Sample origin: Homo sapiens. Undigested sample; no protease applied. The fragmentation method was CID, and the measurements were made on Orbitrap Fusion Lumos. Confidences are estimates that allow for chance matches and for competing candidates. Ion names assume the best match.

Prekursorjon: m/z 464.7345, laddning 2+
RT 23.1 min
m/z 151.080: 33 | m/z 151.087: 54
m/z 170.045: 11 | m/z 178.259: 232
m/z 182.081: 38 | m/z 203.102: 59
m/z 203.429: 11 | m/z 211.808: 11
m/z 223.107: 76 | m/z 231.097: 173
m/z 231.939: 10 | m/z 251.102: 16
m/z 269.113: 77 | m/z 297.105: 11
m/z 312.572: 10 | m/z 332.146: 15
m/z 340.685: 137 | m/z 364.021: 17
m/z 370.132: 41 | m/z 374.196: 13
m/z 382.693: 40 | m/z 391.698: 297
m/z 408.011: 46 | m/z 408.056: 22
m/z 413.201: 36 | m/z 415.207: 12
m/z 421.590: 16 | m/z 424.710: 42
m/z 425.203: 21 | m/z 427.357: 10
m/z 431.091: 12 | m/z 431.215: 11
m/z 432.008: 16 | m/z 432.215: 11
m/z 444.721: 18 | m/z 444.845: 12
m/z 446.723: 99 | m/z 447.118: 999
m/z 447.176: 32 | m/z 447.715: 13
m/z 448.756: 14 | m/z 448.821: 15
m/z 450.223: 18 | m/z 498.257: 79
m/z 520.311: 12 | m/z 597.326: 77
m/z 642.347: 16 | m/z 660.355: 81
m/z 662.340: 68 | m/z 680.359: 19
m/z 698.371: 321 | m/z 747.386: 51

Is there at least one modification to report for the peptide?
No.

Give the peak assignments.
y1 = 182.081, y2 = 269.113, y4 = 498.257, y5 = 597.326, y6 = 698.371, b2 = 231.097, b3 = 332.146, b4 = 431.215, b6 = 660.355, b7 = 747.386, b7++ = 374.196, y2-H2O = 251.102, y6-H2O = 680.359, y6-H2O++ = 340.685, b4-H2O = 413.201, b6-H2O = 642.347, a2 = 203.102

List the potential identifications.
TETVTKSY (prob. 0.99)